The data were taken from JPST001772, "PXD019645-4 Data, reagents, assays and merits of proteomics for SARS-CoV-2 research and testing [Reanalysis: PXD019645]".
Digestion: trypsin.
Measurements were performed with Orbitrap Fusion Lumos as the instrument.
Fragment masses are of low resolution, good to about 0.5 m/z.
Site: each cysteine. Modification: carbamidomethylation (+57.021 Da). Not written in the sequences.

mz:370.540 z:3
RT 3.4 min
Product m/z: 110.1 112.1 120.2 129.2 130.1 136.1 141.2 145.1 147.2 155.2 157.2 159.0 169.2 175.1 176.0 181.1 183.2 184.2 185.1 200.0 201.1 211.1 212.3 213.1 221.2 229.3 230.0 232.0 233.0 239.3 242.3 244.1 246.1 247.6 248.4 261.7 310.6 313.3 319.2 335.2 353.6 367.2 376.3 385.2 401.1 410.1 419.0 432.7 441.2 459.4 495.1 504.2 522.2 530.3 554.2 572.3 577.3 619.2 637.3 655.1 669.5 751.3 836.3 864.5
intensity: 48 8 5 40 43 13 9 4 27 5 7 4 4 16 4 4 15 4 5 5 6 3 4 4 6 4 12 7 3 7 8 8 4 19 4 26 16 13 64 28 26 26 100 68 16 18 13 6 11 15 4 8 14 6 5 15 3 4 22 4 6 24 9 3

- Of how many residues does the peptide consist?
  It contains 9 residues.

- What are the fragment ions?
  376.3 = b6++, 385.2 = b3+, 319.2 = b5++, 110.1 = immonium H, 130.1 = y1-NH3+, 129.2 = a1+ or y1-H2O+, 147.2 = y1+, 261.7 = b4++, 367.2 = b3-H2O+ or b6-H2O++, 751.3 = b6+, 637.3 = b5+, 310.6 = b5-NH3++ or b5-H2O++, 175.1 = b4+++, 522.2 = b4+, 242.3 = a2+, 432.7 = b7++, 246.1 = y2+, 864.5 = b7+

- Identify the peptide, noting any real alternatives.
  RLDHDNIVK, 0.99

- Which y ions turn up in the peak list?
  y1 and y2.

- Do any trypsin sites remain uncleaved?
  1 altogether: after R1.

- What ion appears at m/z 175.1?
  The ion at m/z 175.1 is b4+++, corresponding to the first 4 residues (RLDH), charge 3+.

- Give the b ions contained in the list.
  b3, b4, b5, b6 and b7.